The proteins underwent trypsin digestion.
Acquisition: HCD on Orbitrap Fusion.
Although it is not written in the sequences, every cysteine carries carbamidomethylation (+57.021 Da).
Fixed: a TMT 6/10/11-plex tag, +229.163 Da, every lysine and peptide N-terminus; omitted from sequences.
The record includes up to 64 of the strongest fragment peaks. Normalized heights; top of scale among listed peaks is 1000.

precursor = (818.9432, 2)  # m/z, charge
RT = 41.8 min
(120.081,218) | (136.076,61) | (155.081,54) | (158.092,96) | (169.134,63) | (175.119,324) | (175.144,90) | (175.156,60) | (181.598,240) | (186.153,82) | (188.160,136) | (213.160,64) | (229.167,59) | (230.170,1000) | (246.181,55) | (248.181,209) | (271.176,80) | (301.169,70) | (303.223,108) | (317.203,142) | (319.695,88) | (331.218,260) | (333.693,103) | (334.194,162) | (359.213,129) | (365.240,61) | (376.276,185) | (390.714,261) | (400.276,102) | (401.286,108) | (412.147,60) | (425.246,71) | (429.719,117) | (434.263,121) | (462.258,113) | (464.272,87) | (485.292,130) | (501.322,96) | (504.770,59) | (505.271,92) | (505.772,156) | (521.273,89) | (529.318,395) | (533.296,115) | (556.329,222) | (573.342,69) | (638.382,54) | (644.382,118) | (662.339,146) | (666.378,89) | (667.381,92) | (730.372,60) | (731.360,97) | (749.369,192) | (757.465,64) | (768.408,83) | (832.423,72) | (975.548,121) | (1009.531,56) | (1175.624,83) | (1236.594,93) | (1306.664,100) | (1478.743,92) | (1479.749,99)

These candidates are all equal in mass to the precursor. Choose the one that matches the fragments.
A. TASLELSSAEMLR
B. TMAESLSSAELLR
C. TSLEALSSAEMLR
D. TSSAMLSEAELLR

B fits best. Match counts for b and y ions: 3 for A, 11 for B, 3 for C and 5 for D.

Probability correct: 0.99
Fragment assignments:
158.09: y1-NH3+
175.12: y1+
230.17: whole tag
271.18: y2-NH3+
303.22: a1+
331.22: b1+
401.29: y3+
434.26: a2+
462.26: b2+
533.30: b3+
662.34: b4+
731.36: b5-H2O+
749.37: b5+
975.55: y9+
1175.62: y11+
1236.59: b10+
1306.66: y12+